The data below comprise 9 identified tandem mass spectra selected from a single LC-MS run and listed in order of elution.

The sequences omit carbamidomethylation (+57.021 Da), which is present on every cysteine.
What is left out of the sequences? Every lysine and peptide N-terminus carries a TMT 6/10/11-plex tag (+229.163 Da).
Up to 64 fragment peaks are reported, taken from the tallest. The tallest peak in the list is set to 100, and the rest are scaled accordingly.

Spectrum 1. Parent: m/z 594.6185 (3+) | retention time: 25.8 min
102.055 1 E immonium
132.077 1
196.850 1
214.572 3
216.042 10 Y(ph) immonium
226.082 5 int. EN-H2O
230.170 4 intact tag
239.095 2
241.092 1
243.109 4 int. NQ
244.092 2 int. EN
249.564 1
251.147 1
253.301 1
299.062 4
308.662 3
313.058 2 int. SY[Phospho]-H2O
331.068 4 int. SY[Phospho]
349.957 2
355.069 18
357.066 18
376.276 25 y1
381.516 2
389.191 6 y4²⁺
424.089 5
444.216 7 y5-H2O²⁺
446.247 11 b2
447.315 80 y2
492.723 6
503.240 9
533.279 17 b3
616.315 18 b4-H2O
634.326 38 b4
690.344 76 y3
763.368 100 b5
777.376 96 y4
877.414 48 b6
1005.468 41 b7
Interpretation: SESTENQSY[Phospho]AK (confidence 99%)
Modified residues: phosphorylation on Y9
Share of listed intensity explained: 88%
Bonds covered: 9 of 10
Species: Homo sapiens

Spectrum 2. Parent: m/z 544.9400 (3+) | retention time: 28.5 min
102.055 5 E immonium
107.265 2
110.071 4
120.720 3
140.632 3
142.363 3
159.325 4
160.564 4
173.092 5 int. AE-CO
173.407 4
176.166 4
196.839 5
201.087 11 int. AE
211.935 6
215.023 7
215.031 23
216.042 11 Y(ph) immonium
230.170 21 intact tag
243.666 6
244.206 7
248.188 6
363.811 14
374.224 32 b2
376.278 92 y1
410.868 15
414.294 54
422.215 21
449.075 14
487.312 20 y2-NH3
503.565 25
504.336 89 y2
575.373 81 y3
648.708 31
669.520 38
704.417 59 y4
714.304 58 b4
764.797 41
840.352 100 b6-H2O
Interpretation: GSPY[Phospho]GSAEAQK (confidence 99%)
Modified residues: phosphorylation on Y4
Share of listed intensity explained: 63%
Bonds covered: 6 of 10
Species: Homo sapiens

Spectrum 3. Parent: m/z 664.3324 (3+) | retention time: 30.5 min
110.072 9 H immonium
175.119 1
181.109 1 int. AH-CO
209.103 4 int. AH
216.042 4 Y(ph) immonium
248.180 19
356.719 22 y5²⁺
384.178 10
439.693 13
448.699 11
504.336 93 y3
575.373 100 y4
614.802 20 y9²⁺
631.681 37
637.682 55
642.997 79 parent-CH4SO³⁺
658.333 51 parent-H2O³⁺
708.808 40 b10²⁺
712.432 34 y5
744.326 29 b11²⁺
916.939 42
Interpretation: LM[Oxidation]TGDTY[Phospho]TAHAGAK (confidence 85%); something unlisted (confidence 15%)
Modified residues: oxidation on M2 and phosphorylation on Y7
Share of listed intensity explained: 72%
Bonds covered: 4 of 13

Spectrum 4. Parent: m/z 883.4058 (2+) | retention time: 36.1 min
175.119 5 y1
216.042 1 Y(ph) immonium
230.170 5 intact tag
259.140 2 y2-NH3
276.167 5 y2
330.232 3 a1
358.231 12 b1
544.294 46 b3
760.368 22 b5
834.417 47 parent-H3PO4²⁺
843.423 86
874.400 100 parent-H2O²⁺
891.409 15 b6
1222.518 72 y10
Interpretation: QADSEMTGY[Phospho]VVTR (confidence 98%)
Modified residues: phosphorylation on Y9
Share of listed intensity explained: 80%
Bonds covered: 6 of 12
Species: Homo sapiens

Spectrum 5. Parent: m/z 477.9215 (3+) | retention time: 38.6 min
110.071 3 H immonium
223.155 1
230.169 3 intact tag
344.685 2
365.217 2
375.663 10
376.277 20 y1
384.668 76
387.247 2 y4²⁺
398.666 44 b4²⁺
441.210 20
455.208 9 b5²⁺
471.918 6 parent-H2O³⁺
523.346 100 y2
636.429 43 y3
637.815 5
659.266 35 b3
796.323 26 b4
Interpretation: AY[Phospho]DHLFK (confidence 95%)
Modified residues: phosphorylation on Y2
Share of listed intensity explained: 72%
Bonds covered: 4 of 6
Species: Homo sapiens

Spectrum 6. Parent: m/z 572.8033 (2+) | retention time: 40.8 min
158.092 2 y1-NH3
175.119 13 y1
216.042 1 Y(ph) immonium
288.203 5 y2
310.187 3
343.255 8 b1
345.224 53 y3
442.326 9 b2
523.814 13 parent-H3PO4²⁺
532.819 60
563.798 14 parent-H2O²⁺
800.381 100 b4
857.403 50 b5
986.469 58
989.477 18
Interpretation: LVY[Phospho]DGIR (confidence 98%)
Modified residues: phosphorylation on Y3
Share of listed intensity explained: 66%
Bonds covered: 5 of 6
Species: Homo sapiens

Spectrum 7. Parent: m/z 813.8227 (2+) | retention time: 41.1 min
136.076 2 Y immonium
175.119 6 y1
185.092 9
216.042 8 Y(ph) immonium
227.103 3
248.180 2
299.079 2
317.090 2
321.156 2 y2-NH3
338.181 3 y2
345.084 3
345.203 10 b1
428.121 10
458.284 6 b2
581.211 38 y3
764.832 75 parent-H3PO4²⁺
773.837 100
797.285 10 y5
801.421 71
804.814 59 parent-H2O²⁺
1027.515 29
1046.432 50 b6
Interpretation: DIY[Phospho]ETDY[Phospho]YR (confidence 95%)
Modified residues: phosphorylation on Y3 and phosphorylation on Y7
Share of listed intensity explained: 54%
Bonds covered: 6 of 8

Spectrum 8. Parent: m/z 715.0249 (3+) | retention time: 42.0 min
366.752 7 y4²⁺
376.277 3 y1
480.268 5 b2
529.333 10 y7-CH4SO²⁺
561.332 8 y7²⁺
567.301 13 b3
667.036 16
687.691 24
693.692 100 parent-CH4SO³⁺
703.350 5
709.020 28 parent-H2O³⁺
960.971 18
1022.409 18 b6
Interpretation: SYSPY[Phospho]DM[Oxidation]LESIRK (confidence 90%)
Modified residues: phosphorylation on Y5 and oxidation on M7
Share of listed intensity explained: 75%
Bonds covered: 5 of 12

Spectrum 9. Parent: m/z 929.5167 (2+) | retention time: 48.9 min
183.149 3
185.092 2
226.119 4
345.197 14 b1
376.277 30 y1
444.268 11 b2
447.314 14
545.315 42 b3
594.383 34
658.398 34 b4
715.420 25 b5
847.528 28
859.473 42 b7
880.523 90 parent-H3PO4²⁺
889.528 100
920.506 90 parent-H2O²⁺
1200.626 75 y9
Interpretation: DVTIGGSAPIY[Phospho]VK (confidence 90%)
Modified residues: phosphorylation on Y11
Share of listed intensity explained: 71%
Bonds covered: 7 of 12
Species: Homo sapiens

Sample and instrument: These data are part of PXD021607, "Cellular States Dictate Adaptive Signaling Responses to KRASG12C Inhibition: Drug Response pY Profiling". Taxonomy: Homo sapiens. Sample conditions: material: KRAS G12C lung cancer cell lines; genotype: KRAS G12C; extract: phosphotyrosine peptide enrichment (anti-pY-1000 and IMAC). Proteins were proteolysed with trypsin. The mass spectrometer used for acquisition was Q Exactive.